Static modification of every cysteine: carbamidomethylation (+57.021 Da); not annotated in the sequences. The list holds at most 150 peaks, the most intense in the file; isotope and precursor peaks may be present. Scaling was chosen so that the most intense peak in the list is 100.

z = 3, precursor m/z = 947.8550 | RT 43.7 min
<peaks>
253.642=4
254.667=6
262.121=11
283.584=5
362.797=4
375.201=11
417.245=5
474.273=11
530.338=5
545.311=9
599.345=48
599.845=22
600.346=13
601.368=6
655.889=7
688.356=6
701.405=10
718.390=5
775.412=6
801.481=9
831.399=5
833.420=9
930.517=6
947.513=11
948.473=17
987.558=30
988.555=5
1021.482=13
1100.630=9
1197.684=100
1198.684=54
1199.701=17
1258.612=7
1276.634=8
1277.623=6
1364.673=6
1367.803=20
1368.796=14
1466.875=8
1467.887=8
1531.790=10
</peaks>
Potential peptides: {"GGFLVAGVEGSTSNVVGLPLGETVALLER": "90%"}
Mods: none
Formula: C126H209N33O41
Calculated mass: 2840.5284 Da
Bond coverage: 17 of 28
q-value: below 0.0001
Precursor neutral mass: 2840.543 Da
Order not fixed by the main ion series: G1-F3, G7-V8, E9-N14, T23-V24, L27-R29
Marked peaks: y(11) (1197.684) | y(11) iso1 (1198.684) | y(11)^2 (599.345) | y(9) (987.558) | y(11)^2 iso1 (599.845) | y(13) (1367.803) | y(13) iso1 (1368.796) | y(11)^2 iso2 (600.346) | b(4) (375.201) | b(5) (474.273) | b(3) (262.121) | b(8) (701.405) | b(17) (1531.790) | b(6) (545.311) | y(7) (801.481) | y(10) (1100.630) | b(14) (1276.634) | y(14) (1466.875) | y(14) iso1 (1467.887) | b(14)-H2O (1258.612) | y(12)^2 (655.889) | y(8) (930.517) | y(5) (601.368) | y(3) (417.245) | y(9) iso1 (988.555) | y(4) (530.338)

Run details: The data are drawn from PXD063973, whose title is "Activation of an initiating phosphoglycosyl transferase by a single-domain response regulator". Organism(s): Myxococcus xanthus DK 1622. Digestion enzyme: trypsin. Precursors were fragmented using HCD; instrument: Orbitrap Exploris 480.